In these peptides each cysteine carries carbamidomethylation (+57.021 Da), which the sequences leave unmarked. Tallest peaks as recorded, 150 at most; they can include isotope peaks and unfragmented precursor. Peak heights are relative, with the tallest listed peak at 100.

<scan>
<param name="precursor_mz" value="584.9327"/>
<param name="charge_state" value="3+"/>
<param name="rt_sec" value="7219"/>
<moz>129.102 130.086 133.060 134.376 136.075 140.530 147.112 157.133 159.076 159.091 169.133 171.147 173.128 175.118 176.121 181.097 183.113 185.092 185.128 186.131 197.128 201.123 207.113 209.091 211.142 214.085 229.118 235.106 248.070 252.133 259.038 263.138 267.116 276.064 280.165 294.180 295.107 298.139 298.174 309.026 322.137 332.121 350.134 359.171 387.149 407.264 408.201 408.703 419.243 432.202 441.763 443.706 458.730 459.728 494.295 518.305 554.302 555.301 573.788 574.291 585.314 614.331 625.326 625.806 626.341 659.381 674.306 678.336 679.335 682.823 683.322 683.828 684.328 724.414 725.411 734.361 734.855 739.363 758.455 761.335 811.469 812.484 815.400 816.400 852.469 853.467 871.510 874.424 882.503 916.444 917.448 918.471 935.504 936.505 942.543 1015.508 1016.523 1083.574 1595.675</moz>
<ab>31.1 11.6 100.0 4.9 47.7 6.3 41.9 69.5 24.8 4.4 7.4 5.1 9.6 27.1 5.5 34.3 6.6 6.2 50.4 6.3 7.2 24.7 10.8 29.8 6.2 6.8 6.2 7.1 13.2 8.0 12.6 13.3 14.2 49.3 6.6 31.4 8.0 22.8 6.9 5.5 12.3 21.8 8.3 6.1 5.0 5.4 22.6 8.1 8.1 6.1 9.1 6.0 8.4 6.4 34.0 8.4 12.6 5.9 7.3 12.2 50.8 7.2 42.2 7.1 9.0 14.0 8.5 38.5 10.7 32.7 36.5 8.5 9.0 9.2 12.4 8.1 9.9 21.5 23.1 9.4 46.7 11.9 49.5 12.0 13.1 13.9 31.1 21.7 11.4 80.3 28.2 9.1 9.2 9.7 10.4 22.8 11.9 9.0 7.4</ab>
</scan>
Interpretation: DCIDSFVTHCVRPF
Probability correct: 0.99
Mods: only the fixed ones
Calculated monoisotopic mass: 1751.7760 Da
Error: +0.2 ppm
Backbone bonds with an ion: 9 of 13
Protein: N-alpha-acetyltransferase 35, NatC auxiliary subunit (Naa35, Q6PHQ8)
Position in protein: 419-432
Observed mass: 1751.776 Da
Annotated peaks:
263.138 y_2
419.243 y_3
518.305 y_4
678.336 y_5
815.400 y_6
408.201 y_6^2+
916.444 y_7
458.730 y_7^2+
1015.508 y_8
682.823 y_11^2+
739.363 y_12^2+
276.064 b_2
674.306 y_11-17^2+
248.070 a_2
332.121 internal-DSF-18
350.134 internal-DSF
408.703 y_6^2+ M+1
679.335 y_5 M+1
683.322 y_11^2+ M+1
683.828 y_11^2+ M+2
684.328 y_11^2+ M+3
816.400 y_6 M+1
917.448 y_7 M+1

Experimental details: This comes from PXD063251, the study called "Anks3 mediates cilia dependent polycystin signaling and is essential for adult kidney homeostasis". The sample was sourced from Mus musculus. The sample: strain: Pkd1 flox/flox; Pax8rtTA; TetOCre; material: primary kidney cell culture; extract: anti-Anks3 immunoprecipitate, 75 kDa gel band. Proteolysis was carried out with trypsin. MS used: Q Exactive Plus.